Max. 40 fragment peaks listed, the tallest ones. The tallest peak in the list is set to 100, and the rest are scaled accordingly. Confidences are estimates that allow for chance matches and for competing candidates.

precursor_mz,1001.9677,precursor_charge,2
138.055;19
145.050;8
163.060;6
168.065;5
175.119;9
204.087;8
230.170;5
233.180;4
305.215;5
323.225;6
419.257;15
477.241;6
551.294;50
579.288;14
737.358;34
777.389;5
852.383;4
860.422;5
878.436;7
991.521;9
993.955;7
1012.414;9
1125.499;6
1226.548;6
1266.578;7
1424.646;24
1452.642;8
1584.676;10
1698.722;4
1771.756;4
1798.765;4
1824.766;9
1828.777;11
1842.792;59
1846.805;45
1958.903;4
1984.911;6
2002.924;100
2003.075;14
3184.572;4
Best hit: (+304.21)-NC(+57.02)PTTIC(+57.02)DADTQFR (confidence 99%)
Mods: a TMTpro tag on the N-terminus, carbamidomethylation on C2 and carbamidomethylation on C7
Chemical formula: C76[13C]7H132N22[15N]2O29S2
Protein: Sortilin-related receptor (Sorl1, P0DSP1)
Species: Rattus norvegicus
Precursor neutral mass: 2001.921 Da
Residues the ladder does not order: P3-T4, A9-D10, T11-F13
Assigned peaks:
* 175.119 = y1
* 305.215 = cleaved tag
* 419.257 = b1
* 551.294 = y4
* 579.288 = b2
* 737.358 = y6
* 777.389 = b4
* 852.383 = y7
* 860.422 = b5-H2O
* 878.436 = b5
* 991.521 = b6
* 1012.414 = y8
* 1125.499 = y9
* 1226.548 = y10
* 1266.578 = b8
* 1424.646 = y12
* 1452.642 = b10
* 1584.676 = y13
* 2002.924 = precursor

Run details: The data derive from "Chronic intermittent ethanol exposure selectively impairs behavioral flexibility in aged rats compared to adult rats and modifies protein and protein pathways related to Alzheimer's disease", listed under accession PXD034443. The sample material stems from Rattus norvegicus. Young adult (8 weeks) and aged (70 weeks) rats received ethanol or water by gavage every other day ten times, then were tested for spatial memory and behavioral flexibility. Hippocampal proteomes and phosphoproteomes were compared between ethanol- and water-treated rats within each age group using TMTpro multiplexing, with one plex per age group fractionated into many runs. Sample details: material: hippocampus; time: aged (70 weeks old at start); tmt mix: ethanol gavage and water gavage rats; fraction: 14. Protease for the digest: trypsin. Instrument of acquisition: Q Exactive HF.